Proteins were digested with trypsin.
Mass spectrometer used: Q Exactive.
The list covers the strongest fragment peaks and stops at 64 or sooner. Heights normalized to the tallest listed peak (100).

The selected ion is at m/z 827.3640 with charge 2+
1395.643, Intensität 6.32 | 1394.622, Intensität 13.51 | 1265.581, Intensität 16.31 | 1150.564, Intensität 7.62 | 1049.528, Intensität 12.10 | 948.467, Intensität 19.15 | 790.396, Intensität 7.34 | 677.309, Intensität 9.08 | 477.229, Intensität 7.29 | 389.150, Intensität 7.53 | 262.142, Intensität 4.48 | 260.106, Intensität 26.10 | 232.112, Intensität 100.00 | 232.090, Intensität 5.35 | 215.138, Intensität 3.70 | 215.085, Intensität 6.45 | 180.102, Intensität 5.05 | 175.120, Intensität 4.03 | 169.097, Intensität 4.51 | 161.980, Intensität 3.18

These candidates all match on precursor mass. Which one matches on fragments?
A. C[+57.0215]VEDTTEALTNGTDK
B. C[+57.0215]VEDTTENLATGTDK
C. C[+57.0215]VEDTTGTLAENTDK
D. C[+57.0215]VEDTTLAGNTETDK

C, C[+57.0215]VEDTTGTLAENTDK. Ion matches (b and y): 8 for A, 8 for B, 11 for C and 8 for D.

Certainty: 0.99
Interpreted peaks: 215.138 [TL internal], 232.112 [a2], 260.106 [b2], 262.142 [y2], 389.150 [b3], 477.229 [y4], 677.309 [y6], 790.396 [y7], 948.467 [y9], 1049.528 [y10], 1150.564 [y11], 1265.581 [y12], 1394.622 [y13]